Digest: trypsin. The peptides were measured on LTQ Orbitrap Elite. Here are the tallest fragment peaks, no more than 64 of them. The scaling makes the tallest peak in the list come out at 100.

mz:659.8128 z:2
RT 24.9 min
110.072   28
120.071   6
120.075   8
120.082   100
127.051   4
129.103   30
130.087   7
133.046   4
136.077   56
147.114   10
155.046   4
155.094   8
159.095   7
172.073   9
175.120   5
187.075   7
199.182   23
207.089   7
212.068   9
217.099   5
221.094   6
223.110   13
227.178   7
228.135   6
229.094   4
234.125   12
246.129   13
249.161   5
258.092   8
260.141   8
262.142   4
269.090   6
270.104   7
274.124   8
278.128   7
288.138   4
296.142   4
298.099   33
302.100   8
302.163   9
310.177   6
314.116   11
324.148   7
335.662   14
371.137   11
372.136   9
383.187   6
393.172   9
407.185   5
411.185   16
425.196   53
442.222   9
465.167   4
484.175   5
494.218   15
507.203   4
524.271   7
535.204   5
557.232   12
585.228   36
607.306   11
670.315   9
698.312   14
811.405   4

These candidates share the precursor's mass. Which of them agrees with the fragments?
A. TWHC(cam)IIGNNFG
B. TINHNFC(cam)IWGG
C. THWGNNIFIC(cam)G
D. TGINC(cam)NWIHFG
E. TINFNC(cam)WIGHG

It's A: TWHC(cam)IIGNNFG.

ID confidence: 0.99
Identified fragments:
| m/z | ion |
|---|---|
| 120.082 | Imm-F |
| 425.196 | b3 |
| 585.228 | b4 |
| 110.072 | Imm-H |
| 411.185 | int HC(cam)I |
| 698.312 | b5 |
| 223.110 | y2 |
| 557.232 | a4 |
| 670.315 | a5 |
| 260.141 | a2 |
| 524.271 | int HC(cam)II |
| 159.095 | Imm-W |
| 407.185 | b3-H2O |
| 288.138 | b2 |
| 811.405 | b6 |
| 133.046 | Imm-C(cam) |